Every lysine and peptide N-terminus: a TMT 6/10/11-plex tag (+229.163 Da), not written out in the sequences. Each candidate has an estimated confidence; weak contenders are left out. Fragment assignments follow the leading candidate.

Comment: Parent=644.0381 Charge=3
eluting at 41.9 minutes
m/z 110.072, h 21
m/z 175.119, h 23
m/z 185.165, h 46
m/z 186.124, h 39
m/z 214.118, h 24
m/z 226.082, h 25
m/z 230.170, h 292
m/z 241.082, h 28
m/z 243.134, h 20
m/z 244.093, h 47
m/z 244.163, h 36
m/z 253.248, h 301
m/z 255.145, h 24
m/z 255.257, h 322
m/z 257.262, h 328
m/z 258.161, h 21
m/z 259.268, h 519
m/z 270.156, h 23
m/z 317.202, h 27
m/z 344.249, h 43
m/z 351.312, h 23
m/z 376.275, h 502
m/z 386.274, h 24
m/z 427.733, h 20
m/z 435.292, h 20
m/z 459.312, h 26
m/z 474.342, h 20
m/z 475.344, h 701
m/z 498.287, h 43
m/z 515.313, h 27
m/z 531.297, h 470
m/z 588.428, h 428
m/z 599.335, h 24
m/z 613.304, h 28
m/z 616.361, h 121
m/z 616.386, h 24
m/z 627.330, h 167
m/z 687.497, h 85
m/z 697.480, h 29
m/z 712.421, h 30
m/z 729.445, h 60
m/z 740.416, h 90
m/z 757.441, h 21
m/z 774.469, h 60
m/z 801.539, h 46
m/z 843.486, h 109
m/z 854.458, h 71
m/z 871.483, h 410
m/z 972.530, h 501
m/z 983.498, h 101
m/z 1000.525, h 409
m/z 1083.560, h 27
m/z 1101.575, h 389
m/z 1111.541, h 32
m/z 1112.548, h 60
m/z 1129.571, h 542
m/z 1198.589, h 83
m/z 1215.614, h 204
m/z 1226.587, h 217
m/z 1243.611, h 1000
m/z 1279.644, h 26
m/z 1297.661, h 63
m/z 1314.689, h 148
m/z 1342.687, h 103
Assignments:
- 376.28: y1
- 475.34: y2
- 588.43: y3
- 687.50: y4
- 344.25: y4(2+)
- 801.54: y5
- 386.27: b1
- 515.31: b2
- 258.16: b2(2+)
- 757.44: b4
- 871.48: b5
- 1000.53: b6
- 1129.57: b7
- 1243.61: b8
- 1342.69: b9
- 498.29: b2-NH3
- 627.33: b3-NH3
- 740.42: b4-NH3
- 854.46: b5-NH3
- 427.73: b5-NH3(2+)
- 983.50: b6-NH3
- 1112.55: b7-NH3
- 1226.59: b8-NH3
- 613.30: b8-H2O(2+)
- 616.36: a3
- 729.45: a4
- 843.49: a5
- 972.53: a6
- 1101.58: a7
- 1215.61: a8
- 1314.69: a9
- 186.12: internal-NV-CO
- 214.12: internal-NV
- 226.08: internal-NE-H2O
- 243.13: internal-EI
- 244.09: internal-NE
- 230.17: cleaved tag
Proposed peptide: RQ(deam)EINEENVIVK (confidence 0.99)
Calculated mass: 1929.0937 Da
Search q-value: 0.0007

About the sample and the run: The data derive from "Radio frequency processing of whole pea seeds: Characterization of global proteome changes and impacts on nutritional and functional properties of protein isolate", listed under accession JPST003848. The sample comes from Lathyrus oleraceus subsp. oleraceus. Conditions of this sample: material: seed protein isolate. Digestion protease: trypsin. Mass spectrometer used: Q Exactive.